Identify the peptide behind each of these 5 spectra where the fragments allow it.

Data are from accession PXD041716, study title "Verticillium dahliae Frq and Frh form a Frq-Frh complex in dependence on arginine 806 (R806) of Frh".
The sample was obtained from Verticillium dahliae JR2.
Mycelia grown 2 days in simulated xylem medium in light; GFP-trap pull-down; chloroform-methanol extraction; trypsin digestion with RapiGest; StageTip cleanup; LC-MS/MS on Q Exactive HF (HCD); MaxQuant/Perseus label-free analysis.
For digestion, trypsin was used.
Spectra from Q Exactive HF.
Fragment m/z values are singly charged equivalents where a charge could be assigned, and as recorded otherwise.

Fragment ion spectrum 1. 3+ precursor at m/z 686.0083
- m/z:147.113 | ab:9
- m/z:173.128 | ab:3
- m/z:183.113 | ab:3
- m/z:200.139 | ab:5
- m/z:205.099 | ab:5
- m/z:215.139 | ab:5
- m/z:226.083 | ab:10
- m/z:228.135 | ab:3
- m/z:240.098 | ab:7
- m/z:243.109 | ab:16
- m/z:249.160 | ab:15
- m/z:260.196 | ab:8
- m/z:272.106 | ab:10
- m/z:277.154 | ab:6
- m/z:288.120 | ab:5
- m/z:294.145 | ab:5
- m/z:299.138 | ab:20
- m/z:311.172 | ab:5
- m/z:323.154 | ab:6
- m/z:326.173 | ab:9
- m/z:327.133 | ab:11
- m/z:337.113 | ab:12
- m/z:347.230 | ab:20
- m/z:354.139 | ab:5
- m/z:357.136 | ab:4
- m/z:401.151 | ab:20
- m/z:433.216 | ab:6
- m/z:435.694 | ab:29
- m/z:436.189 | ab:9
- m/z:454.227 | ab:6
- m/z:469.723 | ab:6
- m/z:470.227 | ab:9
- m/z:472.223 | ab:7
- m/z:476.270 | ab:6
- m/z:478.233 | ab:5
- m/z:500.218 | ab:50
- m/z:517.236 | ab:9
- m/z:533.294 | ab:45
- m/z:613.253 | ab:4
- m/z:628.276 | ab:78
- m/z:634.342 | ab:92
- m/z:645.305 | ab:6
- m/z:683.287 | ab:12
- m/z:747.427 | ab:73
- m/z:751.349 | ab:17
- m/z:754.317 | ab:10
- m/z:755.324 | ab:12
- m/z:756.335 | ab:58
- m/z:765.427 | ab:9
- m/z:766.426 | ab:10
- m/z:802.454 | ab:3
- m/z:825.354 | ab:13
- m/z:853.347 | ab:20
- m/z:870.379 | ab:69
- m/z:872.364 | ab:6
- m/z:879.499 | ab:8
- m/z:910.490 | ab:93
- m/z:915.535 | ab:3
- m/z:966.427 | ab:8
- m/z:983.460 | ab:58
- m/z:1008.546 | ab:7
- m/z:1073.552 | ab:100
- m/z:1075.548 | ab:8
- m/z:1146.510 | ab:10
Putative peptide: [Carbamyl]-MPEVQQNIYYITGESLK
Confidence: probable, 85%
Runners-up: something else - unlikely, 15%
Annotated peaks:
- m/z:147.113 | ab:9 | ann:y(1)
- m/z:173.128 | ab:3 | ann:unassigned
- m/z:183.113 | ab:3 | ann:unassigned
- m/z:200.139 | ab:5 | ann:int VQ-CO
- m/z:205.099 | ab:5 | ann:unassigned
- m/z:215.139 | ab:5 | ann:int IT
- m/z:226.083 | ab:10 | ann:unassigned
- m/z:228.135 | ab:3 | ann:int VQ
- m/z:240.098 | ab:7 | ann:unassigned
- m/z:243.109 | ab:16 | ann:int QN
- m/z:249.160 | ab:15 | ann:int IY-CO
- m/z:260.196 | ab:8 | ann:y(2)
- m/z:272.106 | ab:10 | ann:b(2)
- m/z:277.154 | ab:6 | ann:int IY
- m/z:288.120 | ab:5 | ann:int TGE
- m/z:294.145 | ab:5 | ann:unassigned
- m/z:299.138 | ab:20 | ann:int YY-CO
- m/z:311.172 | ab:5 | ann:unassigned
- m/z:323.154 | ab:6 | ann:unassigned
- m/z:326.173 | ab:9 | ann:int PEV
- m/z:327.133 | ab:11 | ann:int YY
- m/z:337.113 | ab:12 | ann:unassigned
- m/z:347.230 | ab:20 | ann:y(3)
- m/z:354.139 | ab:5 | ann:unassigned
- m/z:357.136 | ab:4 | ann:unassigned
- m/z:401.151 | ab:20 | ann:b(3)
- m/z:433.216 | ab:6 | ann:unassigned
- m/z:435.694 | ab:29 | ann:unassigned
- m/z:436.189 | ab:9 | ann:unassigned
- m/z:454.227 | ab:6 | ann:int PEVQ
- m/z:469.723 | ab:6 | ann:unassigned
- m/z:470.227 | ab:9 | ann:unassigned
- m/z:472.223 | ab:7 | ann:a(4)
- m/z:476.270 | ab:6 | ann:y(4)
- m/z:478.233 | ab:5 | ann:unassigned
- m/z:500.218 | ab:50 | ann:b(4)
- m/z:517.236 | ab:9 | ann:unassigned
- m/z:533.294 | ab:45 | ann:y(5)
- m/z:613.253 | ab:4 | ann:unassigned
- m/z:628.276 | ab:78 | ann:b(5)
- m/z:634.342 | ab:92 | ann:y(6)
- m/z:645.305 | ab:6 | ann:unassigned
- m/z:683.287 | ab:12 | ann:unassigned
- m/z:747.427 | ab:73 | ann:y(7)
- m/z:751.349 | ab:17 | ann:unassigned
- m/z:754.317 | ab:10 | ann:unassigned
- m/z:755.324 | ab:12 | ann:unassigned
- m/z:756.335 | ab:58 | ann:b(6)
- m/z:765.427 | ab:9 | ann:unassigned
- m/z:766.426 | ab:10 | ann:unassigned
- m/z:802.454 | ab:3 | ann:unassigned
- m/z:825.354 | ab:13 | ann:unassigned
- m/z:853.347 | ab:20 | ann:b(7)-NH3
- m/z:870.379 | ab:69 | ann:b(7)
- m/z:872.364 | ab:6 | ann:unassigned
- m/z:879.499 | ab:8 | ann:unassigned
- m/z:910.490 | ab:93 | ann:y(8)
- m/z:915.535 | ab:3 | ann:unassigned
- m/z:966.427 | ab:8 | ann:unassigned
- m/z:983.460 | ab:58 | ann:b(8)
- m/z:1008.546 | ab:7 | ann:unassigned
- m/z:1073.552 | ab:100 | ann:y(9)
- m/z:1075.548 | ab:8 | ann:unassigned
- m/z:1146.510 | ab:10 | ann:unassigned

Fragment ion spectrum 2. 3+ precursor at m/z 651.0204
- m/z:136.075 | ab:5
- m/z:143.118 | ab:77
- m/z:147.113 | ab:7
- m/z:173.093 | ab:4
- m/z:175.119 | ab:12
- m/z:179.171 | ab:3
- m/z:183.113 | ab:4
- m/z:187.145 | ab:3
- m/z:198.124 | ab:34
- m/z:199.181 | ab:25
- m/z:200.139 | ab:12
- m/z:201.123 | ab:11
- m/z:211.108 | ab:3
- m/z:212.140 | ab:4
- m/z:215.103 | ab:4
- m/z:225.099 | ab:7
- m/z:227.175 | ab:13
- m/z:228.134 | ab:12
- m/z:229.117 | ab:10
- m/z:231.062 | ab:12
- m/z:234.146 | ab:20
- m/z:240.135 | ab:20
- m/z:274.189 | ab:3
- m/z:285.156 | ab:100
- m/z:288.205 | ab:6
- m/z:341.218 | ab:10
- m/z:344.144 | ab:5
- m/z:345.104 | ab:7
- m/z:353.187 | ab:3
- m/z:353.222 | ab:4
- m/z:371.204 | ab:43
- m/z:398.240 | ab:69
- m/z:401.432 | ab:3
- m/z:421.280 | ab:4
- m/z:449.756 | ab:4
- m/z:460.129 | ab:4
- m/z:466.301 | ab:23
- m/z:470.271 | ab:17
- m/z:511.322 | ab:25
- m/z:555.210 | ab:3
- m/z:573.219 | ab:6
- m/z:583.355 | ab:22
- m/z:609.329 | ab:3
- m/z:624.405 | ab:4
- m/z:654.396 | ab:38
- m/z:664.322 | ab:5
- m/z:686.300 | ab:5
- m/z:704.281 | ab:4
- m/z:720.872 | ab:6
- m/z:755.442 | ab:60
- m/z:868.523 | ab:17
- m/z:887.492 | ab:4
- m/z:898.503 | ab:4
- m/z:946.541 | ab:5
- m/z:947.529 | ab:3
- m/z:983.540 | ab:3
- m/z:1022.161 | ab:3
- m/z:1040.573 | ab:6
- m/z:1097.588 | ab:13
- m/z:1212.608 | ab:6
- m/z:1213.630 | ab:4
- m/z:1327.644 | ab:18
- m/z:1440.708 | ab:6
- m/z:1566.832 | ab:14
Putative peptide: [Carbamidomethyl]-LNLILDDGGDLTALVHSK
Confidence: likely, 70%
Runners-up: something else - unlikely, 30%
Annotated peaks:
- m/z:136.075 | ab:5 | ann:unassigned
- m/z:143.118 | ab:77 | ann:a(1)
- m/z:147.113 | ab:7 | ann:y(1)
- m/z:173.093 | ab:4 | ann:int TA
- m/z:175.119 | ab:12 | ann:unassigned
- m/z:179.171 | ab:3 | ann:unassigned
- m/z:183.113 | ab:4 | ann:unassigned
- m/z:187.145 | ab:3 | ann:unassigned
- m/z:198.124 | ab:34 | ann:unassigned
- m/z:199.181 | ab:25 | ann:int LI-CO
- m/z:200.139 | ab:12 | ann:int NL-CO
- m/z:201.123 | ab:11 | ann:int LD-CO
- m/z:211.108 | ab:3 | ann:unassigned
- m/z:212.140 | ab:4 | ann:unassigned
- m/z:215.103 | ab:4 | ann:unassigned
- m/z:225.099 | ab:7 | ann:int HS
- m/z:227.175 | ab:13 | ann:int LI
- m/z:228.134 | ab:12 | ann:int NL
- m/z:229.117 | ab:10 | ann:int LD
- m/z:231.062 | ab:12 | ann:int DD
- m/z:234.146 | ab:20 | ann:y(2)
- m/z:240.135 | ab:20 | ann:unassigned
- m/z:274.189 | ab:3 | ann:unassigned
- m/z:285.156 | ab:100 | ann:b(2)
- m/z:288.205 | ab:6 | ann:unassigned
- m/z:341.218 | ab:10 | ann:int NLI
- m/z:344.144 | ab:5 | ann:int LDD
- m/z:345.104 | ab:7 | ann:int DDGG
- m/z:353.187 | ab:3 | ann:y(3)-H2O
- m/z:353.222 | ab:4 | ann:unassigned
- m/z:371.204 | ab:43 | ann:y(3)
- m/z:398.240 | ab:69 | ann:b(3)
- m/z:401.432 | ab:3 | ann:unassigned
- m/z:421.280 | ab:4 | ann:unassigned
- m/z:449.756 | ab:4 | ann:unassigned
- m/z:460.129 | ab:4 | ann:unassigned
- m/z:466.301 | ab:23 | ann:unassigned
- m/z:470.271 | ab:17 | ann:y(4)
- m/z:511.322 | ab:25 | ann:b(4)
- m/z:555.210 | ab:3 | ann:unassigned
- m/z:573.219 | ab:6 | ann:unassigned
- m/z:583.355 | ab:22 | ann:y(5)
- m/z:609.329 | ab:3 | ann:unassigned
- m/z:624.405 | ab:4 | ann:b(5)
- m/z:654.396 | ab:38 | ann:y(6)
- m/z:664.322 | ab:5 | ann:y(13)++
- m/z:686.300 | ab:5 | ann:unassigned
- m/z:704.281 | ab:4 | ann:unassigned
- m/z:720.872 | ab:6 | ann:y(14)++
- m/z:755.442 | ab:60 | ann:y(7)
- m/z:868.523 | ab:17 | ann:y(8)
- m/z:887.492 | ab:4 | ann:unassigned
- m/z:898.503 | ab:4 | ann:unassigned
- m/z:946.541 | ab:5 | ann:unassigned
- m/z:947.529 | ab:3 | ann:unassigned
- m/z:983.540 | ab:3 | ann:y(9)
- m/z:1022.161 | ab:3 | ann:unassigned
- m/z:1040.573 | ab:6 | ann:y(10)
- m/z:1097.588 | ab:13 | ann:y(11)
- m/z:1212.608 | ab:6 | ann:y(12)
- m/z:1213.630 | ab:4 | ann:unassigned
- m/z:1327.644 | ab:18 | ann:y(13)
- m/z:1440.708 | ab:6 | ann:y(14)
- m/z:1566.832 | ab:14 | ann:unassigned

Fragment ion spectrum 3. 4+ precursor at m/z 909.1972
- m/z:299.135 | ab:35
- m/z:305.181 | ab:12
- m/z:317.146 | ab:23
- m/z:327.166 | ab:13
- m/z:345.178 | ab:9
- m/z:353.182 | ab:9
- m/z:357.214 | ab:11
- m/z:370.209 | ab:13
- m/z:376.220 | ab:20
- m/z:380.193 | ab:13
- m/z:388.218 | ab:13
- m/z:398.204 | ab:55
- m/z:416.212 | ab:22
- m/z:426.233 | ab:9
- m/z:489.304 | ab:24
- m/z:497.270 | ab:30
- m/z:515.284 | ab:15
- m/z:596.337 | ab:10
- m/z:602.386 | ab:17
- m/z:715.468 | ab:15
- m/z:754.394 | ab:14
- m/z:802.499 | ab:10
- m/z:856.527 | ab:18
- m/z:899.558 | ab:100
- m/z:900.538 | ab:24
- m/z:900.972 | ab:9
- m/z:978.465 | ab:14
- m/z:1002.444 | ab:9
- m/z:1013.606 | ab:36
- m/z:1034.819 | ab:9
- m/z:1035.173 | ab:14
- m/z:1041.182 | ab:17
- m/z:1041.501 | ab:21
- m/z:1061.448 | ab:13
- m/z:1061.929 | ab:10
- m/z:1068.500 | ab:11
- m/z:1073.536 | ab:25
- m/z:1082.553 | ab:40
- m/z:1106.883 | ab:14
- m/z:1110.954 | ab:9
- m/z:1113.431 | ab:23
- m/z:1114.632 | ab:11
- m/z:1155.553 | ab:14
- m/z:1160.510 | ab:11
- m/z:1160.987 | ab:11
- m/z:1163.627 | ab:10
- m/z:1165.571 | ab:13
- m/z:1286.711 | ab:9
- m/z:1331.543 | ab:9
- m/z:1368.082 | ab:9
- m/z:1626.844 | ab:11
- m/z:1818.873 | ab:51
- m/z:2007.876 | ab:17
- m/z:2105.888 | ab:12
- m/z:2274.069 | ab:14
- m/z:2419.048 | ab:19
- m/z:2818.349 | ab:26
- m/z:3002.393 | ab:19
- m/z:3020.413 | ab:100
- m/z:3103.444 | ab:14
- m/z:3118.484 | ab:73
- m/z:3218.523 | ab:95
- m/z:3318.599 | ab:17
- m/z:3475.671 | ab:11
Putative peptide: ASGTVVVSDSGDFASIGQYKPQDATTNPSLILAASK and a potassium ion in place of a proton (+37.956 Da), position not fixed by the fragments
Confidence: probable, 90%
Annotated peaks:
- m/z:299.135 | ab:35 | ann:b(4)-H2O
- m/z:305.181 | ab:12 | ann:y(3)
- m/z:317.146 | ab:23 | ann:b(4)
- m/z:327.166 | ab:13 | ann:unassigned
- m/z:345.178 | ab:9 | ann:int SGTV
- m/z:353.182 | ab:9 | ann:unassigned
- m/z:357.214 | ab:11 | ann:int GTVV
- m/z:370.209 | ab:13 | ann:unassigned
- m/z:376.220 | ab:20 | ann:y(4)
- m/z:380.193 | ab:13 | ann:unassigned
- m/z:388.218 | ab:13 | ann:a(5)
- m/z:398.204 | ab:55 | ann:b(5)-H2O
- m/z:416.212 | ab:22 | ann:b(5)
- m/z:426.233 | ab:9 | ann:unassigned
- m/z:489.304 | ab:24 | ann:y(5)
- m/z:497.270 | ab:30 | ann:b(6)-H2O
- m/z:515.284 | ab:15 | ann:b(6)
- m/z:596.337 | ab:10 | ann:b(7)-H2O
- m/z:602.386 | ab:17 | ann:y(6)
- m/z:715.468 | ab:15 | ann:y(7)
- m/z:754.394 | ab:14 | ann:unassigned
- m/z:802.499 | ab:10 | ann:y(8)
- m/z:856.527 | ab:18 | ann:unassigned
- m/z:899.558 | ab:100 | ann:y(9)
- m/z:900.538 | ab:24 | ann:unassigned
- m/z:900.972 | ab:9 | ann:unassigned
- m/z:978.465 | ab:14 | ann:y(28)+++
- m/z:1002.444 | ab:9 | ann:unassigned
- m/z:1013.606 | ab:36 | ann:y(10)
- m/z:1034.819 | ab:9 | ann:unassigned
- m/z:1035.173 | ab:14 | ann:unassigned
- m/z:1041.182 | ab:17 | ann:unassigned
- m/z:1041.501 | ab:21 | ann:unassigned
- m/z:1061.448 | ab:13 | ann:unassigned
- m/z:1061.929 | ab:10 | ann:unassigned
- m/z:1068.500 | ab:11 | ann:unassigned
- m/z:1073.536 | ab:25 | ann:y(31)+++
- m/z:1082.553 | ab:40 | ann:unassigned
- m/z:1106.883 | ab:14 | ann:unassigned
- m/z:1110.954 | ab:9 | ann:unassigned
- m/z:1113.431 | ab:23 | ann:b(12)
- m/z:1114.632 | ab:11 | ann:y(11)
- m/z:1155.553 | ab:14 | ann:unassigned
- m/z:1160.510 | ab:11 | ann:unassigned
- m/z:1160.987 | ab:11 | ann:unassigned
- m/z:1163.627 | ab:10 | ann:unassigned
- m/z:1165.571 | ab:13 | ann:unassigned
- m/z:1286.711 | ab:9 | ann:y(13)
- m/z:1331.543 | ab:9 | ann:b(14)
- m/z:1368.082 | ab:9 | ann:unassigned
- m/z:1626.844 | ab:11 | ann:y(16)
- m/z:1818.873 | ab:51 | ann:unassigned
- m/z:2007.876 | ab:17 | ann:b(20)
- m/z:2105.888 | ab:12 | ann:unassigned
- m/z:2274.069 | ab:14 | ann:unassigned
- m/z:2419.048 | ab:19 | ann:b(24)
- m/z:2818.349 | ab:26 | ann:y(27)
- m/z:3002.393 | ab:19 | ann:y(29)-H2O
- m/z:3020.413 | ab:100 | ann:y(29)
- m/z:3103.444 | ab:14 | ann:unassigned
- m/z:3118.484 | ab:73 | ann:unassigned
- m/z:3218.523 | ab:95 | ann:y(31)
- m/z:3318.599 | ab:17 | ann:unassigned
- m/z:3475.671 | ab:11 | ann:y(34)

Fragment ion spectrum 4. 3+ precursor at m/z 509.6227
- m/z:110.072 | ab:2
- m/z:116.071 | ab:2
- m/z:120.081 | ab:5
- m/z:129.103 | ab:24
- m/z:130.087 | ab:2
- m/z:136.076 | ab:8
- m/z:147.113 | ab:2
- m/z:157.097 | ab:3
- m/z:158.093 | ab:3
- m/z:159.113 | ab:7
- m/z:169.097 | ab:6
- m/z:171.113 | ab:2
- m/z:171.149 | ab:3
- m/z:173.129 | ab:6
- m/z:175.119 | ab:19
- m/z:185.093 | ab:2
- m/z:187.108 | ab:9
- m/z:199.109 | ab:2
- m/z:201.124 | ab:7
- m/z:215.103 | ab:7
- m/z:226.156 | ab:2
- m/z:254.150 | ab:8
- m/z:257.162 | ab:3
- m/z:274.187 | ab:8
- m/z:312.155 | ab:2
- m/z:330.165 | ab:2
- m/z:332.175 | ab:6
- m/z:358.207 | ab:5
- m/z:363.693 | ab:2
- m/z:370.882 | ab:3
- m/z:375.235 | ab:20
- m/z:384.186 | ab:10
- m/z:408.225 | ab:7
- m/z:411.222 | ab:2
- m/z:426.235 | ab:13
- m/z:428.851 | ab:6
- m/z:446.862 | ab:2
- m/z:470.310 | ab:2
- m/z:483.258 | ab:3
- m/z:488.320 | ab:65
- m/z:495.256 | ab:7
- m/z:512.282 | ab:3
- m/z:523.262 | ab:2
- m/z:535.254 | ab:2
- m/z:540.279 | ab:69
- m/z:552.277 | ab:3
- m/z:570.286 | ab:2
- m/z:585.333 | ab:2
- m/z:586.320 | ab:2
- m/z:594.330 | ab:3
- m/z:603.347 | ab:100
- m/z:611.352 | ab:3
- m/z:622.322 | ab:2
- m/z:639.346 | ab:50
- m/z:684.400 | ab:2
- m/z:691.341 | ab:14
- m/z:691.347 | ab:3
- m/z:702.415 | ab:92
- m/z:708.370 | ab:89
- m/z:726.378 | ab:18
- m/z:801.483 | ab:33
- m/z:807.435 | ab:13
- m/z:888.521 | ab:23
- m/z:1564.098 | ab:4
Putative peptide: [Carbamidomethyl]-VPTANVSVVDLTVR
Confidence: probable, 90%
Annotated peaks:
- m/z:110.072 | ab:2 | ann:unassigned
- m/z:116.071 | ab:2 | ann:unassigned
- m/z:120.081 | ab:5 | ann:unassigned
- m/z:129.103 | ab:24 | ann:a(1)
- m/z:130.087 | ab:2 | ann:unassigned
- m/z:136.076 | ab:8 | ann:unassigned
- m/z:147.113 | ab:2 | ann:unassigned
- m/z:157.097 | ab:3 | ann:b(1)
- m/z:158.093 | ab:3 | ann:y(1)-NH3
- m/z:159.113 | ab:7 | ann:int VS-CO
- m/z:169.097 | ab:6 | ann:int VS-H2O
- m/z:171.113 | ab:2 | ann:int PT-CO
- m/z:171.149 | ab:3 | ann:unassigned
- m/z:173.129 | ab:6 | ann:int TV-CO
- m/z:175.119 | ab:19 | ann:y(1)
- m/z:185.093 | ab:2 | ann:unassigned
- m/z:187.108 | ab:9 | ann:int VS
- m/z:199.109 | ab:2 | ann:int PT
- m/z:201.124 | ab:7 | ann:int TV
- m/z:215.103 | ab:7 | ann:int VD
- m/z:226.156 | ab:2 | ann:a(2)
- m/z:254.150 | ab:8 | ann:b(2)
- m/z:257.162 | ab:3 | ann:y(2)-NH3
- m/z:274.187 | ab:8 | ann:y(2)
- m/z:312.155 | ab:2 | ann:int DLT-H2O
- m/z:330.165 | ab:2 | ann:int DLT
- m/z:332.175 | ab:6 | ann:unassigned
- m/z:358.207 | ab:5 | ann:y(3)-NH3
- m/z:363.693 | ab:2 | ann:unassigned
- m/z:370.882 | ab:3 | ann:unassigned
- m/z:375.235 | ab:20 | ann:y(3)
- m/z:384.186 | ab:10 | ann:int PTAN
- m/z:408.225 | ab:7 | ann:b(4)-H2O
- m/z:411.222 | ab:2 | ann:unassigned
- m/z:426.235 | ab:13 | ann:b(4)
- m/z:428.851 | ab:6 | ann:unassigned
- m/z:446.862 | ab:2 | ann:unassigned
- m/z:470.310 | ab:2 | ann:y(4)-H2O
- m/z:483.258 | ab:3 | ann:int PTANV
- m/z:488.320 | ab:65 | ann:y(4)
- m/z:495.256 | ab:7 | ann:unassigned
- m/z:512.282 | ab:3 | ann:a(5)
- m/z:523.262 | ab:2 | ann:unassigned
- m/z:535.254 | ab:2 | ann:unassigned
- m/z:540.279 | ab:69 | ann:b(5)
- m/z:552.277 | ab:3 | ann:unassigned
- m/z:570.286 | ab:2 | ann:int PTANVS
- m/z:585.333 | ab:2 | ann:y(5)-H2O
- m/z:586.320 | ab:2 | ann:y(5)-NH3
- m/z:594.330 | ab:3 | ann:unassigned
- m/z:603.347 | ab:100 | ann:y(5)
- m/z:611.352 | ab:3 | ann:a(6)
- m/z:622.322 | ab:2 | ann:b(6)-NH3
- m/z:639.346 | ab:50 | ann:b(6)
- m/z:684.400 | ab:2 | ann:y(6)-H2O
- m/z:691.341 | ab:14 | ann:unassigned
- m/z:691.347 | ab:3 | ann:unassigned
- m/z:702.415 | ab:92 | ann:y(6)
- m/z:708.370 | ab:89 | ann:b(7)-H2O
- m/z:726.378 | ab:18 | ann:b(7)
- m/z:801.483 | ab:33 | ann:y(7)
- m/z:807.435 | ab:13 | ann:b(8)-H2O
- m/z:888.521 | ab:23 | ann:y(8)
- m/z:1564.098 | ab:4 | ann:unassigned

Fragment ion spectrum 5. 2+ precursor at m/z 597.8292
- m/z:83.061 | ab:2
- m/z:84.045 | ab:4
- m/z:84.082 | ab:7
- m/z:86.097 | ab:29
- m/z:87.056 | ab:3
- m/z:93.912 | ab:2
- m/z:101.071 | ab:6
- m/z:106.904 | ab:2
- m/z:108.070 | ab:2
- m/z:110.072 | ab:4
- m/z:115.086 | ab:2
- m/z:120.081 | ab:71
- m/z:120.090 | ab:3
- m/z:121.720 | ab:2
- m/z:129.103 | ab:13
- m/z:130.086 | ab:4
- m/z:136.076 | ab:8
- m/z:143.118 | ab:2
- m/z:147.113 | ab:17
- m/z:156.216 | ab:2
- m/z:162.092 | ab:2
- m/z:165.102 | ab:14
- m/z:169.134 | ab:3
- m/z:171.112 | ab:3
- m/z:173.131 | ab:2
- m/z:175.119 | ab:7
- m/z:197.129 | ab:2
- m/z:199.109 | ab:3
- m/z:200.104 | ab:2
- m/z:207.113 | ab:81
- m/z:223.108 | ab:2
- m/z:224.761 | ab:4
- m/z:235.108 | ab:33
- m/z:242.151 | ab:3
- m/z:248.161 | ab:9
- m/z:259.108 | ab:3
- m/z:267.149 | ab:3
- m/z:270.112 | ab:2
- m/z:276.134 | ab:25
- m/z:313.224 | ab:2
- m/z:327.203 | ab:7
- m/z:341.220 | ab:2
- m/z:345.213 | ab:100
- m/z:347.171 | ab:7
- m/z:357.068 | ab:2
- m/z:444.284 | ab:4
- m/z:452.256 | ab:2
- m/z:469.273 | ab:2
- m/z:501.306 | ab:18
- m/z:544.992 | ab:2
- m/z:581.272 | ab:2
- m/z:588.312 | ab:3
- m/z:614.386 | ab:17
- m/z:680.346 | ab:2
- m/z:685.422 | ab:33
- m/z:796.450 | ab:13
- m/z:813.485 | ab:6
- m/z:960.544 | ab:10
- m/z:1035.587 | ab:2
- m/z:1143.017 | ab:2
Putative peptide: SFFQALGVPTK
Confidence: confident, 99%
Annotated peaks:
- m/z:83.061 | ab:2 | ann:unassigned
- m/z:84.045 | ab:4 | ann:immonium Q-NH3
- m/z:84.082 | ab:7 | ann:immonium K-NH3
- m/z:86.097 | ab:29 | ann:immonium L/I
- m/z:87.056 | ab:3 | ann:unassigned
- m/z:93.912 | ab:2 | ann:unassigned
- m/z:101.071 | ab:6 | ann:immonium Q
- m/z:106.904 | ab:2 | ann:unassigned
- m/z:108.070 | ab:2 | ann:unassigned
- m/z:110.072 | ab:4 | ann:unassigned
- m/z:115.086 | ab:2 | ann:unassigned
- m/z:120.081 | ab:71 | ann:immonium F
- m/z:120.090 | ab:3 | ann:unassigned
- m/z:121.720 | ab:2 | ann:unassigned
- m/z:129.103 | ab:13 | ann:y(1)-H2O
- m/z:130.086 | ab:4 | ann:y(1)-NH3
- m/z:136.076 | ab:8 | ann:unassigned
- m/z:143.118 | ab:2 | ann:int LG-CO
- m/z:147.113 | ab:17 | ann:y(1)
- m/z:156.216 | ab:2 | ann:unassigned
- m/z:162.092 | ab:2 | ann:unassigned
- m/z:165.102 | ab:14 | ann:unassigned
- m/z:169.134 | ab:3 | ann:int VP-CO
- m/z:171.112 | ab:3 | ann:int LG
- m/z:173.131 | ab:2 | ann:unassigned
- m/z:175.119 | ab:7 | ann:unassigned
- m/z:197.129 | ab:2 | ann:int VP
- m/z:199.109 | ab:3 | ann:int PT
- m/z:200.104 | ab:2 | ann:int QA
- m/z:207.113 | ab:81 | ann:a(2)
- m/z:223.108 | ab:2 | ann:unassigned
- m/z:224.761 | ab:4 | ann:unassigned
- m/z:235.108 | ab:33 | ann:b(2)
- m/z:242.151 | ab:3 | ann:y(5)-H2O++
- m/z:248.161 | ab:9 | ann:y(2)
- m/z:259.108 | ab:3 | ann:unassigned
- m/z:267.149 | ab:3 | ann:unassigned
- m/z:270.112 | ab:2 | ann:unassigned
- m/z:276.134 | ab:25 | ann:int FQ
- m/z:313.224 | ab:2 | ann:unassigned
- m/z:327.203 | ab:7 | ann:y(3)-H2O
- m/z:341.220 | ab:2 | ann:int ALGV
- m/z:345.213 | ab:100 | ann:y(3)
- m/z:347.171 | ab:7 | ann:int FQA
- m/z:357.068 | ab:2 | ann:unassigned
- m/z:444.284 | ab:4 | ann:y(4)
- m/z:452.256 | ab:2 | ann:unassigned
- m/z:469.273 | ab:2 | ann:unassigned
- m/z:501.306 | ab:18 | ann:y(5)
- m/z:544.992 | ab:2 | ann:unassigned
- m/z:581.272 | ab:2 | ann:b(5)
- m/z:588.312 | ab:3 | ann:unassigned
- m/z:614.386 | ab:17 | ann:y(6)
- m/z:680.346 | ab:2 | ann:unassigned
- m/z:685.422 | ab:33 | ann:y(7)
- m/z:796.450 | ab:13 | ann:y(8)-NH3
- m/z:813.485 | ab:6 | ann:y(8)
- m/z:960.544 | ab:10 | ann:y(9)
- m/z:1035.587 | ab:2 | ann:unassigned
- m/z:1143.017 | ab:2 | ann:unassigned